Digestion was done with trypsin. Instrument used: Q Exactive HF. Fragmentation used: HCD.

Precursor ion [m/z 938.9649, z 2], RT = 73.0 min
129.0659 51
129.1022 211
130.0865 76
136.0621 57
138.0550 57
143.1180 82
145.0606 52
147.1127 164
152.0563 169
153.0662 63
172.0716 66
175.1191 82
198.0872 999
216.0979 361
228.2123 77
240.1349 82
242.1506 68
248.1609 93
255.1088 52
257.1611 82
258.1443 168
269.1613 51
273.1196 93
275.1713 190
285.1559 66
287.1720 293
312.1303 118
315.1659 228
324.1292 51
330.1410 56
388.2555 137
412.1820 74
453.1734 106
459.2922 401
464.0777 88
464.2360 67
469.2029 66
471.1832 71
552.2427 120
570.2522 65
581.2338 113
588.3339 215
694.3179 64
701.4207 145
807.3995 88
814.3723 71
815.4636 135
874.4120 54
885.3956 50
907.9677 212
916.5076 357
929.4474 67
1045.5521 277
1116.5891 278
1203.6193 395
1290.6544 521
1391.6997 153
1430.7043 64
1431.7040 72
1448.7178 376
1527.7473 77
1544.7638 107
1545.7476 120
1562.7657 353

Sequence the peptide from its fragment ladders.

The 2+ precursor at m/z 938.9649 corresponds to a neutral mass of 1875.915 Da.

y-ion series, C-terminus onward, starting at 19.018 (water plus a proton):
y1 147.1127: +128.0949 = K
y2 275.1713: +128.0586 = Q
y3 388.2555: +113.0842 = L/I
y4 459.2922: +71.0367 = A
y5 588.3339: +129.0417 = E
y6 701.4207: +113.0868 = L/I
y7 815.4636: +114.0429 = N
y8 916.5076: +101.0440 = T
y9 1045.5521: +129.0445 = E
y10 1116.5891: +71.0370 = A
y11 1203.6193: +87.0302 = S
y12 1290.6544: +87.0351 = S
y13 1391.6997: +101.0453 = T
y14 1448.7178: +57.0181 = G
y15 1562.7657: +114.0479 = N
Remainder from the last y ion to MH+: 314.16 = possibly K + W, or Q + W (order not shown)

Series: b; read from: N-terminus; start: a proton (1.007):
b2 145.0606: +144.0533 = possibly G + S (order not shown)
b3 216.0979: +71.0373 = A
b4 315.1659: +99.0680 = V

Combined: (144.0533 Da)AVNGTSSAETNLEALQK. These steps give only the mass of each gap. Each L may be isoleucine.

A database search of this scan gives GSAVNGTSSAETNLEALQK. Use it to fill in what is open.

144.0533 Da is GS, whose residues add up to 144.053.
The peptide's calculated mass is 1875.917 Da.

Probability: 99%
Fragment assignments:
mz,ion
198.09,b3-H2O
1290.65,y12
459.29,y4
1203.62,y11
1448.72,y14
216.10,b3
916.51,y8
1562.77,y15
287.17,a4
1116.59,y10
1045.55,y9
315.17,b4
588.33,y5
129.10,y1-H2O
275.17,y2
258.14,y2-NH3
147.11,y1
1391.70,y13
701.42,y6
388.26,y3
815.46,y7
1545.75,y15-NH3
1544.76,y15-H2O
273.12,int(NGT)
257.16,y2-H2O
130.09,y1-NH3
412.18,b5-NH3
1431.70,y14-NH3
814.37,b10-H2O
242.15,int(LQ)
285.16,int(AVN)
172.07,int(NG)
469.20,b6-NH3
570.25,b7-NH3
1430.70,y14-H2O
255.11,int(NGT-H2O)
145.06,b2